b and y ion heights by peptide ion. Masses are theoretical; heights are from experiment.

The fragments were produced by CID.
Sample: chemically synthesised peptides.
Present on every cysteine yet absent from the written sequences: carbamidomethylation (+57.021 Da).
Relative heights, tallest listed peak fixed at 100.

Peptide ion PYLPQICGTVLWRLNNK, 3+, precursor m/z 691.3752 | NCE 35
-----
261.123 ... 13 <b2>
374.207 ... 10 <b3>
375.199 ... 1 <y3>
599.319 ... 1 <b5>
600.846 ... 1 <y10²⁺>
680.861 ... 2 <y11²⁺>
737.403 ... 2 <y12²⁺>
801.433 ... 1 <y13²⁺>
849.959 ... 100 <y14²⁺>
906.485 ... 30 <b15²⁺>
988.033 ... 6 <y16²⁺>
-----

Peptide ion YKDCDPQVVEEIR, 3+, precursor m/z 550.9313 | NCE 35
-----
175.119 ... 4 <y1>
273.648 ... 1 <y4²⁺>
288.203 ... 27 <y2>
292.166 ... 8 <b2>
323.182 ... 21 <y5²⁺>
341.629 ... 2 <b5²⁺>
372.716 ... 10 <y6²⁺>
390.155 ... 2 <b6²⁺>
417.246 ... 21 <y3>
436.745 ... 2 <y7²⁺>
454.184 ... 29 <b7²⁺>
485.272 ... 52 <y8²⁺>
503.719 ... 88 <b8²⁺>
542.785 ... 10 <y9²⁺>
546.288 ... 28 <y4>
567.223 ... 2 <b4>
617.774 ... 13 <b10²⁺>
645.357 ... 100 <y5>
680.314 ... 7 <y11²⁺>
682.250 ... 58 <b5>
738.837 ... 5 <b12²⁺>
744.425 ... 37 <y6>
779.303 ... 3 <b6>
872.484 ... 1 <y7>
907.361 ... 18 <b7>
1006.430 ... 14 <b8>
-----

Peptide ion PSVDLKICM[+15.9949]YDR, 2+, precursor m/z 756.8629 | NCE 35
-----
399.187 ... 89 <b4>
512.271 ... 56 <b5>
600.245 ... 22 <y4>
615.286 ... 11 <y9²⁺>
640.366 ... 44 <b6>
873.359 ... 100 <y6>
1001.454 ... 44 <y7>
1114.538 ... 44 <y8>
-----